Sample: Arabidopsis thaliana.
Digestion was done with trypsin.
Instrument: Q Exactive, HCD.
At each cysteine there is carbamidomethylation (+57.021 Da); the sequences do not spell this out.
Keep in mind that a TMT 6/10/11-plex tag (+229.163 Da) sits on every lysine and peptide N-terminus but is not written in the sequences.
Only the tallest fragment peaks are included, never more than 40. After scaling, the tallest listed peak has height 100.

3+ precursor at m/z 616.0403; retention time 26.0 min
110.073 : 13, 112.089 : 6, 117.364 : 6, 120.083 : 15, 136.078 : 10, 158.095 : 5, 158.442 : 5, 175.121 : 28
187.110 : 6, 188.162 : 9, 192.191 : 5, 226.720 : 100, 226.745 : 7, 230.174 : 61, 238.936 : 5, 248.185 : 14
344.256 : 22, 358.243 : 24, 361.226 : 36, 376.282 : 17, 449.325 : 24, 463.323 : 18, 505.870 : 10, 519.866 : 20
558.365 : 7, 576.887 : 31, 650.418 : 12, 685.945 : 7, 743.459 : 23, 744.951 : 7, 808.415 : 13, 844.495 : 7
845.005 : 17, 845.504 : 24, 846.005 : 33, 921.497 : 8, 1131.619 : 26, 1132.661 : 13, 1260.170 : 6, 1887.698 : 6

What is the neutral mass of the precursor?
1845.099 Da, which is the difference m/z − 1.00728 multiplied by 3.

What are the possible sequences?
1. QKPIINFADSVR	99%

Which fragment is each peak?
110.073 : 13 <none>, 112.089 : 6 <imm(R-NH3)>, 117.364 : 6 <none>, 120.083 : 15 <imm(F)>, 136.078 : 10 <none>, 158.095 : 5 <y1-NH3>, 158.442 : 5 <none>, 175.121 : 28 <y1>
187.110 : 6 <none>, 188.162 : 9 <none>, 192.191 : 5 <none>, 226.720 : 100 <none>, 226.745 : 7 <none>, 230.174 : 61 <tag ion>, 238.936 : 5 <none>, 248.185 : 14 <none>
344.256 : 22 <none>, 358.243 : 24 <none>, 361.226 : 36 <y3>, 376.282 : 17 <none>, 449.325 : 24 <none>, 463.323 : 18 <b4^2+>, 505.870 : 10 <none>, 519.866 : 20 <b5^2+>
558.365 : 7 <none>, 576.887 : 31 <b6^2+>, 650.418 : 12 <b7^2+>, 685.945 : 7 <b8^2+>, 743.459 : 23 <b9^2+>, 744.951 : 7 <y11^2+>, 808.415 : 13 <y7>, 844.495 : 7 <none>
845.005 : 17 <none>, 845.504 : 24 <none>, 846.005 : 33 <none>, 921.497 : 8 <y8>, 1131.619 : 26 <y10>, 1132.661 : 13 <none>, 1260.170 : 6 <none>, 1887.698 : 6 <none>